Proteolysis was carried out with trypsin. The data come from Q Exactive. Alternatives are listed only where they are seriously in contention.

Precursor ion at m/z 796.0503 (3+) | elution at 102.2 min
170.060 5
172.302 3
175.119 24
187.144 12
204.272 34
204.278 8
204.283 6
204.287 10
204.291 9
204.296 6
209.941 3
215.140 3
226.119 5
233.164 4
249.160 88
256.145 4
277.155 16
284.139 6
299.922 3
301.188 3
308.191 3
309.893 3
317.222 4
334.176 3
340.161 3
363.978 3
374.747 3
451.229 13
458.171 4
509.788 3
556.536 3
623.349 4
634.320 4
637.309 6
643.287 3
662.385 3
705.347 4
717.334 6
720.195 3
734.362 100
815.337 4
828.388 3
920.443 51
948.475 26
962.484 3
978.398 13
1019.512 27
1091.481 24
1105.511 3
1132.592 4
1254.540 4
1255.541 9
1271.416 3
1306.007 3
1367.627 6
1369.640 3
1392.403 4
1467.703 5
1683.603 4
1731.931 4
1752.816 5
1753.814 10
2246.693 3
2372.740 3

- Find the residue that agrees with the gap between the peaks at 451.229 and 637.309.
  Observed difference: 186.080. Matching residue: tryptophan (W). Residue mass: 186.079.

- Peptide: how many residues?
  It has 20 residues.

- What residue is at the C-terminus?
  Arginine, i.e. R.

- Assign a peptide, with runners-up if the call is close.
  YIGGDKPGMGDYLVWPWFER
Posterior probability: 0.99

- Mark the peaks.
  175.119 = y_1, 226.119 = y_3^2+, 249.160 = a_2, 256.145 = internal-WP-28, 277.155 = b_2, 284.139 = internal-WP, 334.176 = b_3, 451.229 = y_3, 458.171 = internal-PGMGD, 634.320 = b_6, 637.309 = y_4, 717.334 = y_5-17, 734.362 = y_5, 828.388 = y_13^2+, 920.443 = y_6, 1019.512 = y_7, 1091.481 = b_11, 1132.592 = y_8, 1254.540 = b_12, 1367.627 = b_13, 1467.703 = y_11, 1752.816 = y_14